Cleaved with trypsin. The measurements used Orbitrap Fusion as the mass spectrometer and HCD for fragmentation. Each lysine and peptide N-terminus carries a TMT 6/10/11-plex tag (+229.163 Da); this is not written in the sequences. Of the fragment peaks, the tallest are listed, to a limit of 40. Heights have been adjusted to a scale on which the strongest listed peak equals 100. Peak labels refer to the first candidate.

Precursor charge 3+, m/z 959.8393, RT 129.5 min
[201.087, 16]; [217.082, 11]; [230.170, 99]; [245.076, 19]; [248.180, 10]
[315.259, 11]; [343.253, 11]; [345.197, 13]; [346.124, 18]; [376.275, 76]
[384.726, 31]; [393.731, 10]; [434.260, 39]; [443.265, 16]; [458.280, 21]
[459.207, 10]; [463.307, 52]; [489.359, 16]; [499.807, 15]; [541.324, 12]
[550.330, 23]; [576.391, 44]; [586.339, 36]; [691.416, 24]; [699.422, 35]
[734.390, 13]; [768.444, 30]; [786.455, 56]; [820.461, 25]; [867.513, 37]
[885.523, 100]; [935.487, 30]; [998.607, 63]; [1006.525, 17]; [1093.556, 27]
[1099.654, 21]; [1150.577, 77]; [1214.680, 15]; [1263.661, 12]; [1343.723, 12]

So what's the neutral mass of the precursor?
2876.496 Da, calculated as (m/z − 1.00728) × 3.

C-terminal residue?
Lysine (K).

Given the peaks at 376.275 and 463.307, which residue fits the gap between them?
Gap of 87.032 observed, consistent with residue mass 87.032 for serine (S).

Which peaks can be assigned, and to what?
885.523 = b6 | 230.170 = whole tag | 1150.577 = y9 | 376.275 = y1 | 998.607 = b7 | 786.455 = b5 | 463.307 = y2 | 576.391 = y3 | 867.513 = b6-18 | 586.339 = b3 | 699.422 = b4 | 768.444 = b5-18 | 935.487 = y6 | 1093.556 = y8 | 820.461 = y5 | 691.416 = y4 | 458.280 = b2 | 1099.654 = b8 | 245.076 = int(DE) | 346.124 = int(TDE) | 1006.525 = y7 | 201.087 = int(EA) | 1214.680 = b9 | 345.197 = b1 | 1263.661 = y10 | 1343.723 = b10 | 217.082 = int(TD) | 459.207 = int(LTDE)

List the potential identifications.
DIQLSVLTDEAEALGSADEDLSK (confidence 0.99)